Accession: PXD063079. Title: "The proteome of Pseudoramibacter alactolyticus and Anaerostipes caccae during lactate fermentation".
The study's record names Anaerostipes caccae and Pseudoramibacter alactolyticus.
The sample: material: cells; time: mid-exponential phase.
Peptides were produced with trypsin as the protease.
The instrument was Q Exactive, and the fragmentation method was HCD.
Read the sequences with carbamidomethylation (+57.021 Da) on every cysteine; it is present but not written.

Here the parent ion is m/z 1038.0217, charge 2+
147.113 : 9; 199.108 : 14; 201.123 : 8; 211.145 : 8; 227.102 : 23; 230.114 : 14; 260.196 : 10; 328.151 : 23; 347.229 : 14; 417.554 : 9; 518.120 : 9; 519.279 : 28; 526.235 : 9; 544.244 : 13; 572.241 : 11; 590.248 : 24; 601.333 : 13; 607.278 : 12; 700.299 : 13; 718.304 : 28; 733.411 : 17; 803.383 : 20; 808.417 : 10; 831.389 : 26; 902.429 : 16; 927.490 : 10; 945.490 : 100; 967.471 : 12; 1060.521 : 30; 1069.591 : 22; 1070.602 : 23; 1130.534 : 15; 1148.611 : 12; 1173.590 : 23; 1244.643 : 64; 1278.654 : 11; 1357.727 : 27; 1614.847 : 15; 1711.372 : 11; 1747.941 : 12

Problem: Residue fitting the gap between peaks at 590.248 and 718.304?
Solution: Here the gap is 128.056, a match for glutamine (Q) with its residue mass of 128.059.

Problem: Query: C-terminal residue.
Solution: Lysine, symbol K.

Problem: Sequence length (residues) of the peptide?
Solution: 19 residues long.

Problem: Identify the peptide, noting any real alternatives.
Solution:
- PETFDQIALDPDTIGDSLK	90%

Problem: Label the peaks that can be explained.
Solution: 147.113 = y1, 199.108 = a2, 201.123 = internal-SL, 227.102 = b2, 260.196 = y2, 328.151 = b3, 347.229 = y3, 519.279 = y5, 572.241 = b5-H2O, 590.248 = b5, 700.299 = b6-H2O, 718.304 = b6, 733.411 = y7, 831.389 = b7, 902.429 = b8, 927.490 = y9-H2O, 945.490 = y9, 1060.521 = y10, 1130.534 = b10, 1173.590 = y11, 1244.643 = y12, 1357.727 = y13

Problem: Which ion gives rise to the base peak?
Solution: m/z 945.490 is assigned as y9, that is, the last 9 residues (PDTIGDSLK), charge 1+.

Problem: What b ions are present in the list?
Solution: b2, b3, b5, b6, b7, b8 and b10.